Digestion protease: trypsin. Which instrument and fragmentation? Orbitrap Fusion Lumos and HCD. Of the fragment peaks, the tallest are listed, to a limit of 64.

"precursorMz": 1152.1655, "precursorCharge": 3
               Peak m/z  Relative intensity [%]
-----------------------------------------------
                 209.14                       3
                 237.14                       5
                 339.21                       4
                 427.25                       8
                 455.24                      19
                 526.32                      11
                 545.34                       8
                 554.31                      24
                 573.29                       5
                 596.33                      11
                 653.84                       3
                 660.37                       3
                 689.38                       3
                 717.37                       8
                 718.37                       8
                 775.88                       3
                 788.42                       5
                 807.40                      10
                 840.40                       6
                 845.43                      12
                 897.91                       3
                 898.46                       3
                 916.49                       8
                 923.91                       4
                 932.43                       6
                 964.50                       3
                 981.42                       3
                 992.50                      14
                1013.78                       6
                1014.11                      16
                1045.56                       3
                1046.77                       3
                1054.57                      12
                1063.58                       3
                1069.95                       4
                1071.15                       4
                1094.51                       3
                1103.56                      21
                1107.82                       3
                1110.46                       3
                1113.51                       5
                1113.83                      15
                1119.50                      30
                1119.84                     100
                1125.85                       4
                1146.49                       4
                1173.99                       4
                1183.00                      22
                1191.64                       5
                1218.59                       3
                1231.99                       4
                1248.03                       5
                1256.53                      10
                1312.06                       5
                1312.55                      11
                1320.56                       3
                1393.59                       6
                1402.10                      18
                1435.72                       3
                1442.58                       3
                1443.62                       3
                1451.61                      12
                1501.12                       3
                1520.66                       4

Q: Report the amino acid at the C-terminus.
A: Lysine (K)

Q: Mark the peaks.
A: 1119.84 precursor-H3PO4^3 13C, 1119.50 precursor-H3PO4^3, 554.31 b5, 1183.00 y19-H3PO4^2, 455.24 b4, 1402.10 y22-H3PO4^2, 992.50 b8, 845.43 b7, 526.32 a5, 596.33 y9^2, 1256.53 y20-H3PO4^2, 916.49 y7, 718.37 y11^2, 717.37 b6, 545.34 y4, 427.25 a4, 840.40 y13^2, 932.43 y15-H3PO4^2, 237.14 HV internal, 788.42 y6, 1191.64 y9, 1146.49 precursor-NH3^3, 1069.95 y17-H3PO4^2, 1231.99 y19^2, 981.42 y15^2, 209.14 HV-CO internal, 1320.56 y21-H3PO4^2, 1442.58 y22-NH3^2, 660.37 y5, 897.91 y14^2, 653.84 y10^2, 1435.72 y11, 689.38 a6, 775.88 y12^2

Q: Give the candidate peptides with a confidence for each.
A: FGIHVYQFPEC[Carbamidomethyl]DS[Phospho]DEDEDFKQQDRELK [99%]

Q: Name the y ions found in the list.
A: y4, y5, y6, y7, y9, y10, y11, y12, y13, y14, y15 and y19.

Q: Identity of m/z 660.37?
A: The ion y5 accounts for m/z 660.37: the last 5 residues (DRELK), charge 1+.

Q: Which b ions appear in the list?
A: b4, b5, b6, b7 and b8.